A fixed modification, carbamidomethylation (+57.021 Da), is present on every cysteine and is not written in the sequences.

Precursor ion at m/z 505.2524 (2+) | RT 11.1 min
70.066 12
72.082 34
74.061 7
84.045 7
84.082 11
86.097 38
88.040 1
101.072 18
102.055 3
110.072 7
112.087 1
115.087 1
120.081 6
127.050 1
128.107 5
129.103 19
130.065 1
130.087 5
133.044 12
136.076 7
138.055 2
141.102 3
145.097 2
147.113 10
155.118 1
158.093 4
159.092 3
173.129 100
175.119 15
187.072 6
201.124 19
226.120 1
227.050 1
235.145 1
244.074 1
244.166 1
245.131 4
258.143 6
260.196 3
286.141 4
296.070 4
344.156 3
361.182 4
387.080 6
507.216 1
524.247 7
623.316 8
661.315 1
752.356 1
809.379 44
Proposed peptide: TVGEVYGER - very high, 99%
PTMs: none | Elemental formula: C43H68N12O16 | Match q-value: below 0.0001 | Species: Mus musculus | Stretches of unproven order: T1-V2, G7-E8
Fragment assignments: {"y1": 175.119, "y3": 361.182, "y4": 524.247, "y5": 623.316, "y6": 752.356, "y7": 809.379, "b2": 201.124, "b3": 258.143, "y1-17": 158.093, "y3-17": 344.156, "y4-17": 507.216, "a1": 74.061, "a2": 173.129, "internal GE": 187.072, "internal VGE": 286.141, "V immonium": 72.082, "E-18 immonium": 84.045, "E immonium": 102.055, "R-17 immonium": 112.087, "Y immonium": 136.076}

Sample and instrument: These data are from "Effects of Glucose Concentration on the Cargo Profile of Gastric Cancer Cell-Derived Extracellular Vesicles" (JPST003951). Species sampled: Mus musculus. Conditions of this sample: strain: GAN-KP gastric cancer cells; material: extracellular vesicles from conditioned medium. Digestion protease: trypsin. Acquisition instrument: Q Exactive.